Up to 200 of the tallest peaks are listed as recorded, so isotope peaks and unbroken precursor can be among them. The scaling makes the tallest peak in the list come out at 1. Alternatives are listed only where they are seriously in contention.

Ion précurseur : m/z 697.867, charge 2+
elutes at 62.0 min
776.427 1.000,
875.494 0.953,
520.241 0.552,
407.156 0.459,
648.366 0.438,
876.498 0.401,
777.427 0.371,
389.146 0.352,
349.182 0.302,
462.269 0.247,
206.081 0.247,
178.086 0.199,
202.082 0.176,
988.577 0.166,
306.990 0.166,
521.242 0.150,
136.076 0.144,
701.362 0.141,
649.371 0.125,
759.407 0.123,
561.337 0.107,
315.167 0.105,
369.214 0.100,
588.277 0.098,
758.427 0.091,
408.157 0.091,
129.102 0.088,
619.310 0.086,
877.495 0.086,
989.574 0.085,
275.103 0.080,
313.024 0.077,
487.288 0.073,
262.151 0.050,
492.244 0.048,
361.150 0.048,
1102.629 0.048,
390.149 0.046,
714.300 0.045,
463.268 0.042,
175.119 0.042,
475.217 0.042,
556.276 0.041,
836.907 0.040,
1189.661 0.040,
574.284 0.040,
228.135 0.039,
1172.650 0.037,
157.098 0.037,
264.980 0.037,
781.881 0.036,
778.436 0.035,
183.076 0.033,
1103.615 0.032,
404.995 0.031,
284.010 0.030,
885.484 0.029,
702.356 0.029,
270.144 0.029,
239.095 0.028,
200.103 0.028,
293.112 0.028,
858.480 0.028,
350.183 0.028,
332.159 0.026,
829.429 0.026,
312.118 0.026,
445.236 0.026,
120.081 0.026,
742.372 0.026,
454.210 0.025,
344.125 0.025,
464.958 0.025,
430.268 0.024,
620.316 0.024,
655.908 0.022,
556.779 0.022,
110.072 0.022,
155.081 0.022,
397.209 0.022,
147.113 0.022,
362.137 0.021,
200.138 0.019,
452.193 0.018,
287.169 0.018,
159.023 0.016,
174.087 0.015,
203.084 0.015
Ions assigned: 136.076 = immonium Y; 174.087 = internal-SN-CO; 175.119 = y1; 178.086 = a1; 200.138 = internal-NL-CO; 202.082 = internal-SN; 203.084 = internal-SN iso1; 206.081 = b1; 228.135 = internal-NL; 262.151 = y2; 275.103 = b2-H2O; 293.112 = b2; 315.167 = internal-SNL; 332.159 = y3-NH3; 349.182 = y3; 350.183 = y3 iso1; 389.146 = b3-H2O; 390.149 = b3-H2O iso1; 407.156 = b3; 408.157 = b3 iso1; 445.236 = y4-NH3; 462.269 = y4; 463.268 = y4 iso1; 492.244 = a4; 520.241 = b4; 521.242 = b4 iso1; 561.337 = y5; 619.310 = b5; 620.316 = b5 iso1; 648.366 = y6; 649.371 = y6 iso1; 759.407 = y7-NH3; 776.427 = y7; 777.427 = y7 iso1; 778.436 = y7 iso2; 875.494 = y8; 876.498 = y8 iso1; 877.495 = y8 iso2; 988.577 = y9; 989.574 = y9 iso1; 1102.629 = y10; 1189.661 = y11
Proposed peptides:
- (ac)-YSNLVQSVLSSR (almost certain, 99%)
PTMs: acetylation on the N-terminus
Calculated mass: 1393.7201 Da
Share of listed intensity explained: 80%
Backbone bonds with an ion: 11 of 11
Organism: Homo sapiens
Observed mass: 1393.719 Da

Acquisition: Species of origin: Homo sapiens. The digesting enzyme was trypsin. Fragmentation = HCD.